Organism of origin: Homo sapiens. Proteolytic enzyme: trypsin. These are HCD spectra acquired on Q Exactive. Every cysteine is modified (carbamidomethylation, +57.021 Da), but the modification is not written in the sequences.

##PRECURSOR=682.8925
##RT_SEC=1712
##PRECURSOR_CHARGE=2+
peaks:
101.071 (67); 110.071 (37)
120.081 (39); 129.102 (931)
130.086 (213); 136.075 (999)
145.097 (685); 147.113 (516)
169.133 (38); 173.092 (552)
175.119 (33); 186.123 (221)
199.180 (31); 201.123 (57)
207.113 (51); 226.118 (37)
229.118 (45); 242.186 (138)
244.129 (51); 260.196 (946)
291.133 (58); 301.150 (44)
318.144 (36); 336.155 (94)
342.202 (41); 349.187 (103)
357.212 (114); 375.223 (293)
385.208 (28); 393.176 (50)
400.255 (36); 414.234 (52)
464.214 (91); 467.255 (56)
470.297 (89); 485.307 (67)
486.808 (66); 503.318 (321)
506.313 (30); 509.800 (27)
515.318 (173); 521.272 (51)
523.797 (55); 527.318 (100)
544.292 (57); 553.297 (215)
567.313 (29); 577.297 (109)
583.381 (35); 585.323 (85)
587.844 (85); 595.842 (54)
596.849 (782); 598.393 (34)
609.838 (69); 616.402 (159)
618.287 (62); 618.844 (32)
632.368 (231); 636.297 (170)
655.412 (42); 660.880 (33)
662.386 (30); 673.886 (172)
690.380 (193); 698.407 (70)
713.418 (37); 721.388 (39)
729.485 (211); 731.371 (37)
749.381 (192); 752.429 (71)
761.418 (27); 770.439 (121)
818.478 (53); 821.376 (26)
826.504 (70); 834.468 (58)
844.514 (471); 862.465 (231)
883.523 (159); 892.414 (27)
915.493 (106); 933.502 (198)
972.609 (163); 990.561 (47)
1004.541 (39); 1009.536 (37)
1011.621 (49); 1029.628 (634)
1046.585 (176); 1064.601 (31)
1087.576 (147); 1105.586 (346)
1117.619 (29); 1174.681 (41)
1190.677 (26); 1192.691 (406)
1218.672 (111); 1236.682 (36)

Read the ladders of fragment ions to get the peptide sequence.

Precursor m/z 682.8925 at 2+ works out to 1363.770 Da neutral mass.

y series read C-terminus first; origin at water plus a proton (19.018):
y1 147.113: +128.095 = K
y2 260.196: +113.083 = L/I
y3 375.223: +115.027 = D
y4 503.318: +128.095 = K
y5 616.402: +113.084 = L/I
y6 729.485: +113.083 = L/I
y7 844.514: +115.029 = D
y8 972.609: +128.095 = K
y9 1029.628: +57.019 = G
y10 1192.691: +163.063 = Y
Spacing between the final y ion and MH+: 172.09 = a gap, perhaps A + T

b ions read from the N-terminal end; the starting point is a proton (1.007):
b2 173.092: +172.085 = a gap, perhaps A + T
b3 336.155: +163.063 = Y
b4 393.176: +57.021 = G
b5 521.272: +128.096 = K
b6 636.297: +115.025 = D
b7 749.381: +113.084 = L/I
b8 862.465: +113.084 = L/I
b9 990.561: +128.096 = K
b10 1105.586: +115.025 = D
b11 1218.672: +113.086 = L/I
Going from the last b ion to the whole peptide (MH+ minus water): 128.10 = K

These singly charged ions give only part of the sequence: [172.085 Da]YGKDLLKDLK. I and L are not distinguished.

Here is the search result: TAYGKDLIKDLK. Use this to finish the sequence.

172.085 Da is TA, whose residues add up to 172.085.
The whole peptide comes to 1363.771 Da, against 1363.770 measured.

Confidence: 99%
Assigned peaks: 129.102 [y1-H2O], 130.086 [y1-NH3], 136.075 [immonium Y], 145.097 [a2], 147.113 [y1], 173.092 [b2], 186.123 [int(GK)], 201.123 [int(DL-CO)], 229.118 [int(DL)], 242.186 [y2-H2O], 244.129 [int(KD)], 260.196 [y2], 301.150 [int(GKD)], 318.144 [b3-H2O], 336.155 [b3], 342.202 [int(DLI)], 349.187 [int(YGK)], 357.212 [y3-H2O], 375.223 [y3], 393.176 [b4], 414.234 [int(GKDL)], 464.214 [int(YGKD)], 470.297 [int(KDLI)], 485.307 [y4-H2O], 486.808 [y8²⁺], 503.318 [y4], 506.313 [y9-H2O²⁺], 515.318 [y9²⁺], 521.272 [b5], 544.292 [b10-H2O²⁺], 553.297 [b10²⁺], 587.844 [y10-H2O²⁺], 596.849 [y10²⁺], 598.393 [y5-H2O], 609.838 [b11²⁺], 616.402 [y5], 618.287 [b6-H2O], 632.368 [y11²⁺], 636.297 [b6], 673.886 [precursor-H2O²⁺], 721.388 [a7], 729.485 [y6], 731.371 [b7-H2O], 749.381 [b7], 826.504 [y7-H2O], 834.468 [a8], 844.514 [y7], 862.465 [b8], 972.609 [y8], 990.561 [b9], 1011.621 [y9-H2O], 1029.628 [y9], 1087.576 [b10-H2O], 1105.586 [b10], 1174.681 [y10-H2O], 1190.677 [a11], 1192.691 [y10], 1218.672 [b11]